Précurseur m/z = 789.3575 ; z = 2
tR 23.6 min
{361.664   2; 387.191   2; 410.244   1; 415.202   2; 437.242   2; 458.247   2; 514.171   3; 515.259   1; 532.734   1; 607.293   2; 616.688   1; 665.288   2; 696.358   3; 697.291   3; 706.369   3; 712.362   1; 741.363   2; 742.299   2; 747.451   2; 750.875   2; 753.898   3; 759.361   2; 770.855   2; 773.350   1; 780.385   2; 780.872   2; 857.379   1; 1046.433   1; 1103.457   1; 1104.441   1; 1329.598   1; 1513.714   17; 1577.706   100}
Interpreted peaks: y4 607.293, y11++ 697.291, b4 458.247, b5 +G 515.259, b7 +PE 741.363, y6-CH4SO 773.350, y8-NH3 1046.433, y9-NH3 1103.457, y11-CH4SO++ 665.288
Suggested sequence: AIC(+57.02)IGPEDDM(+15.99)ERR (very likely)
Mods: carbamidomethylation on C3 and oxidation on M10 | Intensity explained: 9% | Cleavages seen: 5 of 12 | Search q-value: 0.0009 | Observed mass: 1576.700 Da | Order not shown by the fragments: A1-I2, C3-I4, P6-E7, M10-R13

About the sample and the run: The sample analysed here came from Caulobacter vibrioides NA1000. Conditions of this sample: strain: NA1000; material: whole cells. The sample was digested using trypsin. MS instrument: timsTOF Pro.